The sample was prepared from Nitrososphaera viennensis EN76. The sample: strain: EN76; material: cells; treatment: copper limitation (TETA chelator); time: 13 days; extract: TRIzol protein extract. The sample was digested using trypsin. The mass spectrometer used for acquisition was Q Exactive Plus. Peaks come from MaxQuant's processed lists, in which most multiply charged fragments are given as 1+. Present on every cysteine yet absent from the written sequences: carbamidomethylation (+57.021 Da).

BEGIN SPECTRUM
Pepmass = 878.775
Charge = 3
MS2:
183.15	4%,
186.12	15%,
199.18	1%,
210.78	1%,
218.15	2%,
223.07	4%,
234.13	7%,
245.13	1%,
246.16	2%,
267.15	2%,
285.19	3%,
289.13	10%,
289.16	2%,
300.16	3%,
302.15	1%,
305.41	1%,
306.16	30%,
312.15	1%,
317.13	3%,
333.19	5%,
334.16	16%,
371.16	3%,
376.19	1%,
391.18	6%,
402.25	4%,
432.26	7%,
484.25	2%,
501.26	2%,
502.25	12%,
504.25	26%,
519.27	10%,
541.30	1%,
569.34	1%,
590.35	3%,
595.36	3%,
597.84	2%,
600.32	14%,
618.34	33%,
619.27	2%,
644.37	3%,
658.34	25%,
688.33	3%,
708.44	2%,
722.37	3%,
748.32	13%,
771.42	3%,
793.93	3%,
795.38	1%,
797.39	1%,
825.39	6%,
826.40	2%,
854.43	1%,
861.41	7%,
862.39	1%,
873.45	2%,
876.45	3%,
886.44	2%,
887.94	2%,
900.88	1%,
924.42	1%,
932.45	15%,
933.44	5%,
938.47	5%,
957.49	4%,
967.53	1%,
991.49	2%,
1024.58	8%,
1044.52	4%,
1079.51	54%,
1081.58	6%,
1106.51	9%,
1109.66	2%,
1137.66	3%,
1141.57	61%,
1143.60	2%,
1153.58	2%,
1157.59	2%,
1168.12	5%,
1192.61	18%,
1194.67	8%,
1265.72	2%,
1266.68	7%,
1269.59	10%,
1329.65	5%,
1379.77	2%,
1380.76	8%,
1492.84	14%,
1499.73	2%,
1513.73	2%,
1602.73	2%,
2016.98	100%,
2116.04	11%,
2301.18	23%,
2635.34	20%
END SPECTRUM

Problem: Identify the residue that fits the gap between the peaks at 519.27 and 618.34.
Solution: The gap is 99.07, which matches valine (V), residue mass 99.07.

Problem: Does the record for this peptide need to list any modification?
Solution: None.

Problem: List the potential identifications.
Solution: WFGKVPGFLSGEHIFAIEDAGSGGR, probability 99%

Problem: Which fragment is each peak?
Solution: 289.16 = y3; 376.19 = y4; 504.25 = y6; 748.32 = y8; 861.41 = y9; 932.45 = y10; 1079.51 = y11; 1192.61 = y12; 1329.65 = y13; 2016.98 = y20; 2116.04 = y21; 2301.18 = y23; 334.16 = b2; 391.18 = b3; 519.27 = b4; 618.34 = b5; 501.26 = b4-H2O; 502.25 = b4-NH3; 600.32 = b5-H2O; 306.16 = a2; 590.35 = a5; 186.12 = int(GK); 285.19 = int(GKV); 302.15 = int(PGF); 333.19 = int(FGK); 432.26 = int(FGKV)

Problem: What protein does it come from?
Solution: Putative polyketide cyclase/dehydrase (NVIE_005690, A0A060HDG7), residues 76 to 100.

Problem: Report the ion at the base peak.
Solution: Peak at m/z 2016.98, assigned y20: the last 20 residues (PGFLSGEHIFAIEDAGSGGR), charge 1+.

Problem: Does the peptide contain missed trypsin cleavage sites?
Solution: The missed-cleavage count is 1, with no cut after K4.